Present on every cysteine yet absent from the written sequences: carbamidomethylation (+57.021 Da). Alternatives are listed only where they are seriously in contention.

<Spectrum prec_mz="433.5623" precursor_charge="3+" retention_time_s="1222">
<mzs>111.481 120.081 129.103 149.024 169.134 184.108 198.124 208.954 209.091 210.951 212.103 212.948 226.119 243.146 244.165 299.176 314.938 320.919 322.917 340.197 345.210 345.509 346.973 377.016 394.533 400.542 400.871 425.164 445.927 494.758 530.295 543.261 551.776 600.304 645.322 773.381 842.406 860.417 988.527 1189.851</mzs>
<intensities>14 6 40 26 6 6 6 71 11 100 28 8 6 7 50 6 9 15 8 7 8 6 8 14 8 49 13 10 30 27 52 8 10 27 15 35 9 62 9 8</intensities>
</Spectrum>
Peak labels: 129.103 = y1-H2O | 169.134 = a2 | 244.165 = y2 | 340.197 = PNK internal | 345.210 = y3 | 400.542 = y12+++ | 494.758 = y10++ | 530.295 = y5 | 543.261 = y11-NH3++ | 551.776 = y11++ | 600.304 = y12++ | 645.322 = y6 | 773.381 = y8 | 842.406 = y9-H2O | 860.417 = y9
Peptide: VPNKSGADGQTPK, probability 0.99
Modifications: none; Precursor mass error: +1.9 ppm; Matched intensity: 48%; Taxon: Homo sapiens; Neutral mass: 1297.665 Da

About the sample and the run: The biological source of the sample is Homo sapiens. The fragments were produced by HCD.